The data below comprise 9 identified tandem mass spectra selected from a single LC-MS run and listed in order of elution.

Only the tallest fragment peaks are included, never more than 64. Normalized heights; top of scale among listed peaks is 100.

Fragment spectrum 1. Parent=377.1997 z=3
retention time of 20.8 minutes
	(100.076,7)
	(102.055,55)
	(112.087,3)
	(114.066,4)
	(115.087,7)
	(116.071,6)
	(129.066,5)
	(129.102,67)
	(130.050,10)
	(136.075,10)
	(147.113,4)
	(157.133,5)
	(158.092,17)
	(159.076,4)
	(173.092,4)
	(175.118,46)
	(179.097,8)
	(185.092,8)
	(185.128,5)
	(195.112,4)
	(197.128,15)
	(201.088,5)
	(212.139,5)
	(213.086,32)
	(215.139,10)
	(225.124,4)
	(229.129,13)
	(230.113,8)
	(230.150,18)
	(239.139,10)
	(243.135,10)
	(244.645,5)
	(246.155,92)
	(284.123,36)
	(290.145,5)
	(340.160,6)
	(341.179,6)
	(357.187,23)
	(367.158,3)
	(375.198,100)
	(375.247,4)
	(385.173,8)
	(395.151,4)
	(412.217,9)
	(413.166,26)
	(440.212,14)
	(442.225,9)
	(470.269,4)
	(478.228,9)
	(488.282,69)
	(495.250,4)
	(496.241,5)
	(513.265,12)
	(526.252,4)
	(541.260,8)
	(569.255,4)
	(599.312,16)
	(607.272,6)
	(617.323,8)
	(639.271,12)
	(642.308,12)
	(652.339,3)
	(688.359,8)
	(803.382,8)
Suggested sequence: TKPDAELEAR (strong, 95%)
Interpreted peaks: {"102.055": "imm(E)", "112.087": "imm(R-NH3)", "158.092": "y1-NH3", "173.092": "internal-AE-CO", "175.118": "y1", "179.097": "y3-H2O(2+)", "185.092": "internal-PD-CO", "201.088": "internal-AE", "212.139": "b2-H2O", "213.086": "internal-PD", "215.139": "internal-EL-CO", "225.124": "internal-EL-H2O", "229.129": "y2-NH3", "230.150": "b2", "243.135": "internal-EL", "244.645": "y4(2+)", "246.155": "y2", "284.123": "internal-PDA", "341.179": "internal-KPD", "357.187": "y3-H2O", "375.198": "y3", "412.217": "internal-KPDA", "413.166": "internal-PDAE", "442.225": "b4", "470.269": "y4-H2O", "488.282": "y4", "495.250": "b5-H2O", "496.241": "b5-NH3", "513.265": "b5", "526.252": "internal-PDAEL", "599.312": "y5-H2O", "617.323": "y5", "642.308": "b6", "688.359": "y6", "803.382": "y7"}

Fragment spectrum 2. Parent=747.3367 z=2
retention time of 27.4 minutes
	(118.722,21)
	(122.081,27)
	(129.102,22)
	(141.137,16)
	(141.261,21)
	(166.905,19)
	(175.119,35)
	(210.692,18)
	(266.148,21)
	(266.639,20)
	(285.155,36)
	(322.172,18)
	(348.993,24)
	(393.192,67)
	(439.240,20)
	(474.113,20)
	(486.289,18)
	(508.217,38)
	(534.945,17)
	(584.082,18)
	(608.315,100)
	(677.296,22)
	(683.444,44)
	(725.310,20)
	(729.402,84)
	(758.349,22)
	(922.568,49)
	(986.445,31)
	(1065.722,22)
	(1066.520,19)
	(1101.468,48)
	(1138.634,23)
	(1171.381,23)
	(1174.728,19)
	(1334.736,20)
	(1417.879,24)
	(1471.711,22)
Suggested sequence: TRDQQELDDSMR (strong, 90%)
Interpreted peaks: {"175.119": "y1", "393.192": "y3", "508.217": "y4", "758.349": "b6", "986.445": "b8", "1101.468": "b9"}

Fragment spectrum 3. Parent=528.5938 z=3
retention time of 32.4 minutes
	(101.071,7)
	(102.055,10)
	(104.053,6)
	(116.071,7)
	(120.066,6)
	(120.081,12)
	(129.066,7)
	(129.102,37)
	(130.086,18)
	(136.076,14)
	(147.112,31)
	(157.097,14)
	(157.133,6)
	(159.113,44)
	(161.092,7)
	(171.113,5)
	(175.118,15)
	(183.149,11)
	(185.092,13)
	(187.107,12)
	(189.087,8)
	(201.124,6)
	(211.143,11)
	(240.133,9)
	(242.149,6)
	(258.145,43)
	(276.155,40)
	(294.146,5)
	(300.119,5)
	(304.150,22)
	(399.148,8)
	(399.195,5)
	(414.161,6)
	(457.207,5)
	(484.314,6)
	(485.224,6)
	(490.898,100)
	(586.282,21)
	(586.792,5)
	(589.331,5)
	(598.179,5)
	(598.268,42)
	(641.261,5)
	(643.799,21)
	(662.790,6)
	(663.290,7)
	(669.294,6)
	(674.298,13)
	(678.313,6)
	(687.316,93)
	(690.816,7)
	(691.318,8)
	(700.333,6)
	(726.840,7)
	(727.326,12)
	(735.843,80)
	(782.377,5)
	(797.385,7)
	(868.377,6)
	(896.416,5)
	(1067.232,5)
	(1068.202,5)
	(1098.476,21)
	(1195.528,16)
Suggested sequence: IPSDNLNRPGEDEK (very strong, 99%)
Interpreted peaks: {"102.055": "imm(E)", "129.102": "y1-H2O", "130.086": "y1-NH3", "147.112": "y1", "157.097": "internal-PS-CO", "183.149": "a2", "185.092": "internal-PS", "211.143": "b2", "258.145": "y2-H2O", "276.155": "y2", "300.119": "internal-PSD", "399.148": "internal-PGED", "414.161": "internal-PSDN", "490.898": "y13(3+)", "586.282": "y10(2+)", "643.799": "y11(2+)", "674.298": "y6", "678.313": "y12-H2O(2+)", "687.316": "y12(2+)", "726.840": "y13-H2O(2+)", "727.326": "y13-NH3(2+)", "735.843": "y13(2+)"}

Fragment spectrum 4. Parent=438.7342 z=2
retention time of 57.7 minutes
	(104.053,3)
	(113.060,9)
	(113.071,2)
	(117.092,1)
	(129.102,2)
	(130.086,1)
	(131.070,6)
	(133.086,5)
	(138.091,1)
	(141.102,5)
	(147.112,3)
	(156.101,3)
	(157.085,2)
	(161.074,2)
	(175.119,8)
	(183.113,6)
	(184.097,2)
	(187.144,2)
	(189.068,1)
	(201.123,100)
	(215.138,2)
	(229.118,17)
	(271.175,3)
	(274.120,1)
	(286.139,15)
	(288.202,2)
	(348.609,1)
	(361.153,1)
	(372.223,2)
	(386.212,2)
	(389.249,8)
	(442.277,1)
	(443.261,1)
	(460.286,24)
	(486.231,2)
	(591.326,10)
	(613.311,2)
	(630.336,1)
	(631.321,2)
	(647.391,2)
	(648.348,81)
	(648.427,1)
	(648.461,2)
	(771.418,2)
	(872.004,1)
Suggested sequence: DLGMATLR (very strong, 99%)
Interpreted peaks: {"104.053": "imm(M)", "161.074": "internal-GM-CO", "175.119": "y1", "187.144": "internal-TL-CO", "189.068": "internal-GM", "201.123": "a2", "215.138": "internal-TL", "229.118": "b2", "271.175": "y2-NH3", "286.139": "b3", "288.202": "y2", "361.153": "internal-GMAT", "372.223": "y3-NH3", "389.249": "y3", "442.277": "y4-H2O", "443.261": "y4-NH3", "460.286": "y4", "591.326": "y5", "630.336": "y6-H2O", "631.321": "y6-NH3", "648.348": "y6"}

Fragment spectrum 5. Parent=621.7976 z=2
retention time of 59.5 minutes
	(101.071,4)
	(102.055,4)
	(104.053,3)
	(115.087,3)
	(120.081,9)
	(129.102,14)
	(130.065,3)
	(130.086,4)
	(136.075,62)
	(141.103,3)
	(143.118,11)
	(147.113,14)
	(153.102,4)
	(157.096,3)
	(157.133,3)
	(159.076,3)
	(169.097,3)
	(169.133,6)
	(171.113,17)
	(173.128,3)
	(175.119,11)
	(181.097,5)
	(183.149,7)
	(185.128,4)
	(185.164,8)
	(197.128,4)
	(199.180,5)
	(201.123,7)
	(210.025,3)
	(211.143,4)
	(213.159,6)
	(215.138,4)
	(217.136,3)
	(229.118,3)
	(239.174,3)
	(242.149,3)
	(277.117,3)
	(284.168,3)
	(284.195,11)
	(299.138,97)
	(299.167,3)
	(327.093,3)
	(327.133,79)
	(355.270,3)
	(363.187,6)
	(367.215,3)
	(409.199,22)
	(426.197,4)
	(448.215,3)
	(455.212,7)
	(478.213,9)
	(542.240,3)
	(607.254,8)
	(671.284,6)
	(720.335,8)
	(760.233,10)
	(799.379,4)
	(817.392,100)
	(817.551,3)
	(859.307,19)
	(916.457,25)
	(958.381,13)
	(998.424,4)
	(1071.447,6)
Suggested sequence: YYVPLEDSEK (very strong, 99%)
Interpreted peaks: {"102.055": "imm(E)", "129.102": "y1-H2O", "130.086": "y1-NH3", "136.075": "imm(Y)", "147.113": "y1", "169.133": "internal-VP-CO", "183.149": "internal-PL-CO", "197.128": "internal-VP", "211.143": "internal-PL", "299.138": "a2", "327.133": "b2", "363.187": "y3", "409.199": "y7(2+)", "426.197": "b3", "455.212": "internal-PLED", "478.213": "y4", "542.240": "internal-PLEDS", "607.254": "y5", "671.284": "internal-PLEDSE", "720.335": "y6", "799.379": "y7-H2O", "817.392": "y7", "916.457": "y8"}

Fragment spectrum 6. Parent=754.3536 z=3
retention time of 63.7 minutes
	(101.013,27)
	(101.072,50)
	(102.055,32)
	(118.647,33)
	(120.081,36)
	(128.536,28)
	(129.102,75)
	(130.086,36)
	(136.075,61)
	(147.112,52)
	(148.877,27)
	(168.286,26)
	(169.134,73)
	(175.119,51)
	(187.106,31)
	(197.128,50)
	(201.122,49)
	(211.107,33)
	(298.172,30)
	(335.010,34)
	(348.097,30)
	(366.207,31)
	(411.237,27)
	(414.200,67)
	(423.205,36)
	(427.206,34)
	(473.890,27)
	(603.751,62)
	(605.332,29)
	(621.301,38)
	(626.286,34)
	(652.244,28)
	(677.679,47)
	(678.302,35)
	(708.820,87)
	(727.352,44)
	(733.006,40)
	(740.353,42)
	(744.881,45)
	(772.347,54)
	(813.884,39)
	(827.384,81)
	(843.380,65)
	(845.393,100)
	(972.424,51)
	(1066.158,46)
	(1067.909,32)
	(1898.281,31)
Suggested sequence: PVDM(ox)LSVSPLSM(ox)EANTESHGK (strong, 90%)
Interpreted peaks: {"102.055": "imm(E)", "129.102": "y1-H2O", "130.086": "y1-NH3", "147.112": "y1", "169.134": "a2", "187.106": "y2-NH3", "197.128": "b2", "298.172": "internal-SPL", "603.751": "y11(2+)", "708.820": "y13(2+)", "740.353": "b7-H2O", "772.347": "y7", "827.384": "b8-H2O", "843.380": "y8", "845.393": "b8", "972.424": "y9"}

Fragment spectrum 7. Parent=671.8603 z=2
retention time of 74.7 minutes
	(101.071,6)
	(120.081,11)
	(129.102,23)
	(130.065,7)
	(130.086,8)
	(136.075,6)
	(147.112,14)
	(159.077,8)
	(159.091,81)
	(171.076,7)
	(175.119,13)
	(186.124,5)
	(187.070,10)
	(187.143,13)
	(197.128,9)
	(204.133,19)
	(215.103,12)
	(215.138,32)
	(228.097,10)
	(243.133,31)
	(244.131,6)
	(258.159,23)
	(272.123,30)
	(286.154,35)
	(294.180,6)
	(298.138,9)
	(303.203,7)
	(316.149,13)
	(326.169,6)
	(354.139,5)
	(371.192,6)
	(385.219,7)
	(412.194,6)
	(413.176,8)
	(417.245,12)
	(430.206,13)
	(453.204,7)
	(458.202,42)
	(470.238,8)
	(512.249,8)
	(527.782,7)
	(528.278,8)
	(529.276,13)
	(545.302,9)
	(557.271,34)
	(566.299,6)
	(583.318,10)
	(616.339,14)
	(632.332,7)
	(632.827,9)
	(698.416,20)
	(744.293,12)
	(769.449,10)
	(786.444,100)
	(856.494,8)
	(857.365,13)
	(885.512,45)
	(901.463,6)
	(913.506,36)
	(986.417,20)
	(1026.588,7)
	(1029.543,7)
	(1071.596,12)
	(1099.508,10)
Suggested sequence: GDVWVIGAQNVGK (very strong, 99%)
Interpreted peaks: {"101.071": "imm(Q)", "129.102": "y1-H2O", "130.086": "y1-NH3", "147.112": "y1", "159.091": "imm(W)", "186.124": "y2-H2O", "204.133": "y2", "215.103": "internal-DV", "244.131": "a3", "258.159": "internal-VW-CO", "272.123": "b3", "286.154": "internal-VW", "303.203": "y3", "385.219": "internal-VWV", "417.245": "y4", "430.206": "a4", "458.202": "b4", "527.782": "y10-NH3(2+)", "528.278": "y5-NH3", "529.276": "a5", "545.302": "y5", "557.271": "b5", "616.339": "y6", "786.444": "y8", "885.512": "y9", "1071.596": "y10"}

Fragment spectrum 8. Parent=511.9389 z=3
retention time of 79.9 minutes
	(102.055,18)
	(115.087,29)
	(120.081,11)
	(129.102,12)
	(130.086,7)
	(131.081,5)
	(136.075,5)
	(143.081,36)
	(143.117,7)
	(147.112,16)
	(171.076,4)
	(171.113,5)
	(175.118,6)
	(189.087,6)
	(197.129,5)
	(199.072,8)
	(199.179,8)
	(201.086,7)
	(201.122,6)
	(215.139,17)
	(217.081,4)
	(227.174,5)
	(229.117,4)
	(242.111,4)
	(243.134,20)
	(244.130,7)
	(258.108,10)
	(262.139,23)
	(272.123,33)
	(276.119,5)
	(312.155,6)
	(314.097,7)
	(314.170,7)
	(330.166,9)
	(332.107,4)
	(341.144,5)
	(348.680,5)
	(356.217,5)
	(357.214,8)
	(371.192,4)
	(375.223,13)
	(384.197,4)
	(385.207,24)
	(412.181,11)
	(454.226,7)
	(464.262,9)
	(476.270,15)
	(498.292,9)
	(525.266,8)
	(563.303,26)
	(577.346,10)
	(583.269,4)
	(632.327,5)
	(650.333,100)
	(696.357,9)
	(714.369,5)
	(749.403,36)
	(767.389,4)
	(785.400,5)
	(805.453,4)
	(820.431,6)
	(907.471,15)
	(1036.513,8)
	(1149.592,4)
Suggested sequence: AAEIIESAVSSTLDK (very strong, 99%)
Interpreted peaks: {"102.055": "imm(E)", "115.087": "a2", "129.102": "y1-H2O", "130.086": "y1-NH3", "143.081": "b2", "143.117": "internal-AV-CO", "147.112": "y1", "171.076": "internal-ST-H2O", "171.113": "internal-AV", "189.087": "internal-ST", "197.129": "internal-TL-H2O", "199.072": "internal-ES-H2O", "199.179": "internal-II-CO", "201.086": "internal-AE", "201.122": "internal-LD-CO", "215.139": "internal-TL", "217.081": "internal-ES", "227.174": "internal-II", "229.117": "internal-LD", "243.134": "internal-EI", "244.130": "a3", "258.108": "internal-SST-H2O", "262.139": "y2", "272.123": "b3", "276.119": "internal-SST", "312.155": "internal-IES-H2O", "314.170": "internal-AEI", "330.166": "internal-IES", "356.217": "internal-EII", "357.214": "y3-H2O", "375.223": "y3", "385.207": "b4", "476.270": "y4", "498.292": "b5", "563.303": "y5", "632.327": "y6-H2O", "650.333": "y6", "714.369": "b7", "749.403": "y7", "767.389": "b8-H2O", "785.400": "b8", "820.431": "y8", "907.471": "y9", "1036.513": "y10", "1149.592": "y11"}

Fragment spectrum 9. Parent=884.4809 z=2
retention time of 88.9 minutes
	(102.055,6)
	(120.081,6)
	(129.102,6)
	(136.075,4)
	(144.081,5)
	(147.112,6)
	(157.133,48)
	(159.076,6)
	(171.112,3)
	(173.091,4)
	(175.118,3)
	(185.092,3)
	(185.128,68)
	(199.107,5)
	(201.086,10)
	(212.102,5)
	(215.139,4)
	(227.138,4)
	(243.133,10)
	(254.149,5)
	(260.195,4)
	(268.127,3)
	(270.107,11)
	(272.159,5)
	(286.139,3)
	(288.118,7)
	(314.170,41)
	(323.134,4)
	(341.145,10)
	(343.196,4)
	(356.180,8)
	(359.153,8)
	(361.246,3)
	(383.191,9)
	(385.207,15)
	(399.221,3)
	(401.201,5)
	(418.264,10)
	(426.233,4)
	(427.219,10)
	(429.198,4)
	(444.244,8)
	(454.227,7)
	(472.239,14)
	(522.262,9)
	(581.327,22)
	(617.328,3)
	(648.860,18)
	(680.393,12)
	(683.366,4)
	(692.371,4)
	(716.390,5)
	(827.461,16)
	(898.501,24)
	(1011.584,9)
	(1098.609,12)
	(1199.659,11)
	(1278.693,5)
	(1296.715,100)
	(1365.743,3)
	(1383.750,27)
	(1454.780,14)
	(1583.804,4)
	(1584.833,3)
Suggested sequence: ALEASPTSLAFVYGTLK (very strong, 99%)
Interpreted peaks: {"102.055": "imm(E)", "120.081": "imm(F)", "129.102": "y1-H2O", "136.075": "imm(Y)", "147.112": "y1", "157.133": "a2", "159.076": "internal-AS", "171.112": "internal-PT-CO", "173.091": "internal-EA-CO", "185.092": "internal-SP", "185.128": "b2", "199.107": "internal-PT", "201.086": "internal-EA", "215.139": "internal-TL", "243.133": "internal-LE", "254.149": "internal-SLA-H2O", "260.195": "y2", "268.127": "internal-SPT-H2O", "270.107": "internal-EAS-H2O", "272.159": "internal-SLA", "286.139": "internal-SPT", "288.118": "internal-EAS", "314.170": "b3", "361.246": "y3", "385.207": "b4", "399.221": "internal-PTSL", "401.201": "internal-LEAS", "418.264": "y4", "444.244": "a5", "454.227": "b5-H2O", "472.239": "b5", "581.327": "y5", "617.328": "internal-PTSLAF", "648.860": "y12(2+)", "680.393": "y6", "683.366": "y13-H2O(2+)", "692.371": "y13(2+)", "827.461": "y7", "898.501": "y8", "1011.584": "y9", "1098.609": "y10", "1199.659": "y11", "1278.693": "y12-H2O", "1296.715": "y12", "1365.743": "y13-H2O", "1383.750": "y13", "1454.780": "y14"}

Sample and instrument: The sample derives from Marchantia polymorpha. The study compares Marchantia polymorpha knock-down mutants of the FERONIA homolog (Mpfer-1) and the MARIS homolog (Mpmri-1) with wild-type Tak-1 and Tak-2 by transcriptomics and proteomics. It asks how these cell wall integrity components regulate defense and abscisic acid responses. Conditions of this sample: run type: fraction series; material: thallus with rhizoids; pooled conditions: Tak-1, Tak-2, Mpfer-1, Mpmri-1; extract: strong cation exchange fractionation; fraction: SCX fraction 6. The sample was digested using trypsin. Instrument = Q Exactive Plus; fragmentation = HCD.